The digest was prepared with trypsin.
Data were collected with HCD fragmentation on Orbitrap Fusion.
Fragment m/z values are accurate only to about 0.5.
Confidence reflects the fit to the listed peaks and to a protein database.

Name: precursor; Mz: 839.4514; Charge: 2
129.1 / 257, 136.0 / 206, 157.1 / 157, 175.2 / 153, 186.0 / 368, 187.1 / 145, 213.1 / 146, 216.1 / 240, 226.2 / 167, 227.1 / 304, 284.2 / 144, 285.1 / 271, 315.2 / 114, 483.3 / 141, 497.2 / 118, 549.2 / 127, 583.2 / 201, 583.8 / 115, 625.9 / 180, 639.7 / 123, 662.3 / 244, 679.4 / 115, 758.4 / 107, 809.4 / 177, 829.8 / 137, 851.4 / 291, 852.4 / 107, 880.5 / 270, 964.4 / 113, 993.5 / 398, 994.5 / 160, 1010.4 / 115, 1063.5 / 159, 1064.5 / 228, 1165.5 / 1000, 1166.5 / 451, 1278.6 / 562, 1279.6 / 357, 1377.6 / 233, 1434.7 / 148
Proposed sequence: TNVPHIFAIGDIVGQP 0.99
Mods: none | Chemical formula: C77H120N20O22 | Intensity explained: 59% | Cleavage: one end was not made by the enzyme | Order not fixed by the main ion series: T1-N2, P4-H5, G10-D11, Q15-P16
Annotation:
| m/z | ion |
|---|---|
| 1165.5 | b11 |
| 1278.6 | b12 |
| 1166.5 | b11 isotope |
| 993.5 | b9 |
| 1279.6 | b12 isotope |
| 227.1 | y2-NH3 |
| 851.4 | y9-H2O |
| 880.5 | b8 |
| 662.3 | b6 |
| 216.1 | b2 |
| 1377.6 | b13 |
| 809.4 | b7 |
| 994.5 | b9 isotope |
| 1434.7 | b14 |
| 549.2 | b5 |
| 497.2 | b9++ |
| 315.2 | b3 |
| 852.4 | y9-H2O isotope |